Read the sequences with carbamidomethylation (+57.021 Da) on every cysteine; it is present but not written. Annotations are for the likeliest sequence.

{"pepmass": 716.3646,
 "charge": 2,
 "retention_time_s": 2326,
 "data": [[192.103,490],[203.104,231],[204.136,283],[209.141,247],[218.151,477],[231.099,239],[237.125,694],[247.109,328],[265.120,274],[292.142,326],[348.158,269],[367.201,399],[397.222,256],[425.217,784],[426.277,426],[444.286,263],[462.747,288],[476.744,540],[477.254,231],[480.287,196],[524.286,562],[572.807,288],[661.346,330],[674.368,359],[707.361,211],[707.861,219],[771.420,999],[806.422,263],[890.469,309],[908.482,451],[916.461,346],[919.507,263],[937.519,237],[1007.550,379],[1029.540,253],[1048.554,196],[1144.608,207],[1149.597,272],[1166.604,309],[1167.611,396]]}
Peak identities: 218.151 y2 | 444.286 y4 | 937.519 y8 | 1167.611 y10 | 265.120 b2 | 426.277 y4-H2O | 806.422 y7-H2O | 919.507 y8-H2O | 1048.554 y9-H2O | 1149.597 y10-H2O | 247.109 b2-H2O | 348.158 b3-H2O | 237.125 a2 | 707.361 parent-H2O²⁺ | 707.861 parent-H2O²⁺ iso1
Best match: YTTELENHP(ox)LAK
Confidence: 35%
Not ruled out: none in contention

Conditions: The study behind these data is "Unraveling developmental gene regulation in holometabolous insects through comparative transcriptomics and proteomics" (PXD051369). Material from Bombyx mori was analysed. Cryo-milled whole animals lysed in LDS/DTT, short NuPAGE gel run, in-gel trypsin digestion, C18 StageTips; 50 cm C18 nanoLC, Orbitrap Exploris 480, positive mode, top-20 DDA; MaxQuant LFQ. Sample conditions: material: whole animal; time: egg, freshly laid (white); stage: egg. Enzyme used for proteolysis: trypsin. Recorded with HCD fragmentation (instrument: Orbitrap Exploris 480).